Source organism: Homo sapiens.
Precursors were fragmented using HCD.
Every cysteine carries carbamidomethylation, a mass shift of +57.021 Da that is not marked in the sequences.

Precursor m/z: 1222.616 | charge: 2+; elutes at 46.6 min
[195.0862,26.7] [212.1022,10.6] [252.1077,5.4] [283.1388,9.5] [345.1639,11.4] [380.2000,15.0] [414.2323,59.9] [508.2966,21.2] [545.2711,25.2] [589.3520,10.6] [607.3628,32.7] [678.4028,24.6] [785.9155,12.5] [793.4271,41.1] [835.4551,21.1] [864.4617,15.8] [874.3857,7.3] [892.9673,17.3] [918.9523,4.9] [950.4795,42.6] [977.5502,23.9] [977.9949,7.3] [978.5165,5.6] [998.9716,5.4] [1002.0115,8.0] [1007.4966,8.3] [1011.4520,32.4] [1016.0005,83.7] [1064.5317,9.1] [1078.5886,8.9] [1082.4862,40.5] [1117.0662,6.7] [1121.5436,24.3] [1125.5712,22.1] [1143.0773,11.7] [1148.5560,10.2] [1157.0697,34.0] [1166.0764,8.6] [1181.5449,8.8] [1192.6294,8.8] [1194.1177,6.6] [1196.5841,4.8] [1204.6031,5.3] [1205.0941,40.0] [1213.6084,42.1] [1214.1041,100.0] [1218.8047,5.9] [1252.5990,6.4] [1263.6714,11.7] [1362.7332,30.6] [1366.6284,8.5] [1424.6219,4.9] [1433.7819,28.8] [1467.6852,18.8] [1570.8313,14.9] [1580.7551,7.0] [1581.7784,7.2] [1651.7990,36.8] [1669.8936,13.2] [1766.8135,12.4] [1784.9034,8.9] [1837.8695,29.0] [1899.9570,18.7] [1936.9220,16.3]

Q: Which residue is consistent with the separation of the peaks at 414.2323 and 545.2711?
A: Peak-to-peak difference 131.0388; matches methionine (M), residue mass 131.0405.

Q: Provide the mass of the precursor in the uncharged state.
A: 2443.217 Da; that is (m/z − 1.00728) times 2.

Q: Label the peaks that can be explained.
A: y4 at 414.2323; y5 +M at 545.2711; y8 +VDD at 874.3857; y9 +H at 1011.4520; y10 +A at 1082.4862; y11 +V at 1181.5449; y12 +A at 1252.5990; y13 +N at 1366.6284; y14 +T at 1467.6852; y15 +L at 1580.7551; y16 +A at 1651.7990; y17 +D at 1766.8135; y18 +A at 1837.8695; y19 +V at 1936.9220; y22++ +GKK at 1125.5712; y23++ +H at 1194.1177; b2 +GH at 195.0862; b3 +G at 252.1077; b4 +K at 380.2000; b5 +K at 508.2966; b6 +V at 607.3628; b7 +A at 678.4028; b8 +D at 793.4271; b9 +A at 864.4617; b10 +L at 977.5502; b11 +T at 1078.5886; b12 +N at 1192.6294; b13 +A at 1263.6714; b14 +V at 1362.7332; b15 +A at 1433.7819; b16 +H at 1570.8313; b16++ at 785.9155; b17 +V at 1669.8936; b17++ at 835.4551; b18 +D at 1784.9034; b18++ at 892.9673; b19 +D at 1899.9570; b19++ at 950.4795; b20++ +M at 1016.0005; b21++ +P at 1064.5317; b22++ +N at 1121.5436; b23++ +A at 1157.0697; y22-NH3++ at 1117.0662; b6-H2O at 589.3520; b20-NH3++ at 1007.4966; b23-NH3++ at 1148.5560; precursor-H2O++ at 1213.6084; precursor-NH3++ at 1214.1041; int(PN) at 212.1022; int(PNA) at 283.1388

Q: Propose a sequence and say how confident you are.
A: GHGKKVADALTNAVAHVDDMPNAL (confidence 0.99)

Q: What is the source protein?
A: Hemoglobin subunit alpha (HBA1, P69905), residues 58 to 81.